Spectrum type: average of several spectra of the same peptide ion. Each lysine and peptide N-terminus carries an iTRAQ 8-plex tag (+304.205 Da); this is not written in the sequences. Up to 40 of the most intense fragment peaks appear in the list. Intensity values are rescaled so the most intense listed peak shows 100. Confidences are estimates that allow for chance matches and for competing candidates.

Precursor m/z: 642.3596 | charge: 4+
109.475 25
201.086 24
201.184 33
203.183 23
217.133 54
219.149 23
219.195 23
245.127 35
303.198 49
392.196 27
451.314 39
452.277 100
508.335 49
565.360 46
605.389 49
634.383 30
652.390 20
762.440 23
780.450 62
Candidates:
1) FLSQPFFVAEVFTGSPGK [0.90]
PTMs: only the fixed ones | Share of listed intensity explained: 83% | Order not fixed by the main ion series: P5-S15
Ions assigned:
| m/z | ion |
|---|---|
| 451.31 | y1 |
| 508.34 | y2 |
| 605.39 | y3 |
| 303.20 | y3^2 |
| 452.28 | b1 |
| 565.36 | b2 |
| 652.39 | b3 |
| 780.45 | b4 |
| 634.38 | b3-H2O |
| 762.44 | b4-H2O |
| 201.09 | internal AE |
| 217.13 | internal PF-CO |
| 245.13 | internal PF |
| 392.20 | internal PFF |

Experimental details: Species: Arabidopsis thaliana. The spectra were recorded with HCD fragmentation.